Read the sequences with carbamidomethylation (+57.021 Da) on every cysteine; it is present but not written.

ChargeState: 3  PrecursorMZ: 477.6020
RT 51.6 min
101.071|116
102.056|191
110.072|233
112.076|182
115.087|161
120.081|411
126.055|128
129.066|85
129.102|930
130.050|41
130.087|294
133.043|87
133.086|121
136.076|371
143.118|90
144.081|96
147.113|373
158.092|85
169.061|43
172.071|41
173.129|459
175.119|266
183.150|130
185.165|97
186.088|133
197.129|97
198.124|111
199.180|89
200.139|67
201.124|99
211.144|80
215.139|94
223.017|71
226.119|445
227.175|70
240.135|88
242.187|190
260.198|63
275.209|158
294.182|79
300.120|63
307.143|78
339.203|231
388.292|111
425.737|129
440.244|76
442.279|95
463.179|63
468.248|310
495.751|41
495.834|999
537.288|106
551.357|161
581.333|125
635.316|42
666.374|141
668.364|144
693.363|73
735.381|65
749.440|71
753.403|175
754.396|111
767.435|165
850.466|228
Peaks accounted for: y1-H2O at 129.102; y1 at 147.113; imm Y at 136.076; int. PQLE at 468.248; y1-NH3 at 130.087; b3 at 339.203; y7 at 850.466; imm E at 102.056; y4 at 551.357; y2 at 275.209; y5 at 666.374; a2 at 183.150; y7 2+ at 425.737; b5 at 581.333; imm Q at 101.071; y3 at 388.292; b2 at 211.144; int. PSD at 300.120; int. PSDY at 463.179
Sequences that fit:
* IPQLEPSDYLKK - very high, 99%
Calculated monoisotopic mass: 1429.7817 Da
Precursor error: +1.7 ppm
Matched intensity: 39%
Bonds covered: 8 of 11
Measured neutral mass: 1429.784 Da
Order taken from the database: I1-P2, L4-E5, P6-S7

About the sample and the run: The sample comes from Homo sapiens. Experimental condition: material: liver tissue; method: LC-MS/MS, Q Exactive HF. The peptide ions were fragmented by HCD.